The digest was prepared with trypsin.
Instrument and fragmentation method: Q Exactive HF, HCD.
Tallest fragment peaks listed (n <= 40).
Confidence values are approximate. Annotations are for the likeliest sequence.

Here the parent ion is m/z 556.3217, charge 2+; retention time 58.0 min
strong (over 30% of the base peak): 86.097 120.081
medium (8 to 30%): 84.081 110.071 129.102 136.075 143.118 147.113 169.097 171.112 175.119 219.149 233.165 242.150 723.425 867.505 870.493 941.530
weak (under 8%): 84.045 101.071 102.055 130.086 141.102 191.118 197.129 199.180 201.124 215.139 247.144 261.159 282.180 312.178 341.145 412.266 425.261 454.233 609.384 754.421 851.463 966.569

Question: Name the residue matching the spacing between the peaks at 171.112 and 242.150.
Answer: Gap of 71.038 observed, consistent with residue mass 71.037 for alanine (A).

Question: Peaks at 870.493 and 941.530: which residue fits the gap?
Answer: The distance between the peaks is 71.037, which fits the residue mass of alanine (A), 71.037.

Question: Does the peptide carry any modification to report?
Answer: No modifications to list.

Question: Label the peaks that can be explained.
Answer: y_1 at 175.119, y_2 at 312.178, y_3 at 425.261, y_5 at 609.384, y_6 at 723.425, y_7 at 870.493, y_8 at 941.530, b_2 at 171.112, b_3 at 242.150, a_2 at 143.118, imm(L/I) at 86.097, imm(H) at 110.071, imm(F) at 120.081

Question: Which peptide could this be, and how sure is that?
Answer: GLAFNALIHR
P(correct): 99%

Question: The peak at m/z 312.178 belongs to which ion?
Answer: That's y_2 at m/z 312.178, in other words the last 2 residues (HR), charge 1+.